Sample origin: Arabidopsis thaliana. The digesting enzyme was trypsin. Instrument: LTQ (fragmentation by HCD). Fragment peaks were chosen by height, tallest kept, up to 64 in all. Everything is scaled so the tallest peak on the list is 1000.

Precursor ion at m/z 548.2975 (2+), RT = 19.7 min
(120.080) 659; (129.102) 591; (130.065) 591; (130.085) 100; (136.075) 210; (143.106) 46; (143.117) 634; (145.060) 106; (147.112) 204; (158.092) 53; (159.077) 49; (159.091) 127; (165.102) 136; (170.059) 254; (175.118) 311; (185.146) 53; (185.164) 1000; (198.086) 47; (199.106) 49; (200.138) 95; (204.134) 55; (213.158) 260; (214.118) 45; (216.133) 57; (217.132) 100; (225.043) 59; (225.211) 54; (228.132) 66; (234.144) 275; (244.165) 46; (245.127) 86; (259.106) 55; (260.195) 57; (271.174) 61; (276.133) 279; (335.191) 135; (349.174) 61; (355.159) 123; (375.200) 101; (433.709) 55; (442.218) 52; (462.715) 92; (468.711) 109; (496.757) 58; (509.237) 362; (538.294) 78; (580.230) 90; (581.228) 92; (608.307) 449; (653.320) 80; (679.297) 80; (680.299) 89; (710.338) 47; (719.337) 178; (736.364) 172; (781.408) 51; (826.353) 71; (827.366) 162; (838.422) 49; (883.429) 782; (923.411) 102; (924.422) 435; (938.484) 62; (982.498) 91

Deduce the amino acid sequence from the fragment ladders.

Converting the precursor at m/z 548.2975 (2+) to neutral mass gives 1094.580 Da.

The y ladder begins at 19.018 (water plus a proton) and is read from the C-terminus:
y1 147.112: +128.094 = K
y2 234.144: +87.032 = S
y3 335.191: +101.047 = T
y ion 509.237: +174.046 = possibly S + S
y ion 608.307: +99.070 = V
y ion 736.364: +128.057 = Q
y ion 883.429: +147.065 = F
y ion 982.498: +99.069 = V
Subtracting the last y ion from MH+: 113.09 = L/I

Sequence with mass gaps: LVFQV[gap 174.046]TSK. Leu and Ile weigh the same, so both are written L.

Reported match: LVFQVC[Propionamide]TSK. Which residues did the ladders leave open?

C[Propionamide] accounts for the 174.046 gap (calc. 174.046).
Its calculated mass is 1094.579 Da, and the precursor gives 1094.580.

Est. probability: 0.90
Peak annotations: y1 = 147.112, y2 = 234.144, y3 = 335.191, y4 = 509.237, y5 = 608.307, y6 = 736.364, y7 = 883.429, y7++ = 442.218, y8 = 982.498, b2 = 213.158, y1-H2O = 129.102, y1-NH3 = 130.085, y2-H2O = 216.133, y6-NH3 = 719.337, y7-NH3++ = 433.709, a2 = 185.164, int QV-CO = 200.138, int QV = 228.132, int FQ = 276.133, int VFQ = 375.200, immonium F = 120.080